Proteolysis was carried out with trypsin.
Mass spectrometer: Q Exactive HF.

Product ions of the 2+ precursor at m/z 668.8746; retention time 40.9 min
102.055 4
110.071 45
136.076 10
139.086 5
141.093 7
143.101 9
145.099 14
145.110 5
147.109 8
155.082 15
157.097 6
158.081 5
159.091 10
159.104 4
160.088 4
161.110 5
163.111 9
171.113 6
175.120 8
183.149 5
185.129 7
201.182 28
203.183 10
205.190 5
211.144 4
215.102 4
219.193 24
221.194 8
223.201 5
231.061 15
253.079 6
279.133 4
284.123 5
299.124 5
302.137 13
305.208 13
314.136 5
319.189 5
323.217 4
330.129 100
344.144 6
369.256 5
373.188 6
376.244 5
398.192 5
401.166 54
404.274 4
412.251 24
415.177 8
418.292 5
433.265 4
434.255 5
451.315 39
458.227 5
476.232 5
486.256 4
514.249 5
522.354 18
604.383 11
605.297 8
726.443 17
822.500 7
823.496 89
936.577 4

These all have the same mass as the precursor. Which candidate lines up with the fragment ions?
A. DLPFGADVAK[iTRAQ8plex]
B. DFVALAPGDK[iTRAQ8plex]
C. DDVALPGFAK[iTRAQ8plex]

Candidate C.

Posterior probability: 99%
Fragment annotation: y1 +K[iTRAQ8plex] 451.315, y2 +A 522.354, y4 +GF 726.443, y5 +P 823.496, y5²⁺ 412.251, y6 +L 936.577, b2 +DD 231.061, b3 +V 330.129, b4 +A 401.166, b5 +L 514.249, a3 302.137, a5 486.256, int PG 155.082, int VA 171.113, int LP-CO 183.149, int AL 185.129, int LP 211.144, int DV 215.102, int PGFA 373.188